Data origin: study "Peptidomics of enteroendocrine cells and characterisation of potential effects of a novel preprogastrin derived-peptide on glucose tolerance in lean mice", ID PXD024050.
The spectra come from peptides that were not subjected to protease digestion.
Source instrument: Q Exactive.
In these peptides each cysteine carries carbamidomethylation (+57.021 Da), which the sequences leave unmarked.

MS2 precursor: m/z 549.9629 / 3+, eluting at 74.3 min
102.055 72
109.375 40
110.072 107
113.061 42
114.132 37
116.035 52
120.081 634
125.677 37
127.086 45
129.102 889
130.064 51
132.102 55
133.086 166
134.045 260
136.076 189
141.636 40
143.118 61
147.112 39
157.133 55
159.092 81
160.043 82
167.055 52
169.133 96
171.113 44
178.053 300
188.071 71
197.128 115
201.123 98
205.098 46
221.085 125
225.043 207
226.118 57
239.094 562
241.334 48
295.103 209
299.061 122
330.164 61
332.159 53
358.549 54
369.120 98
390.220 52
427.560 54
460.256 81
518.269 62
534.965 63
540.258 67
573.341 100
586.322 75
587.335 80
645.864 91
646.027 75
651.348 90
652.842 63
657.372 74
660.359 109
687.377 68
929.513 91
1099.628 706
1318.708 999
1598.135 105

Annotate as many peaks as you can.
134.045,y_1
330.164,y_3
460.256,b_4
573.341,b_5
687.377,b_6
929.513,b_8
586.322,b_10(2+)
1318.708,b_11
116.035,y_1-H2O
651.348,b_11-NH3(2+)
332.159,int. PYA
102.055,imm E
120.081,imm F
136.076,imm Y

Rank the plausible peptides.
KPYALNLEKNFPVD
Posterior probability: 0.99

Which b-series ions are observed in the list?
b4, b5, b6, b8, b10 and b11.

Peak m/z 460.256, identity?
At m/z 460.256: b_4, corresponding to the first 4 residues (KPYA), charge 1+.

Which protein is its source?
Secretogranin-2 (Scg2, Q03517), residues 135 to 148.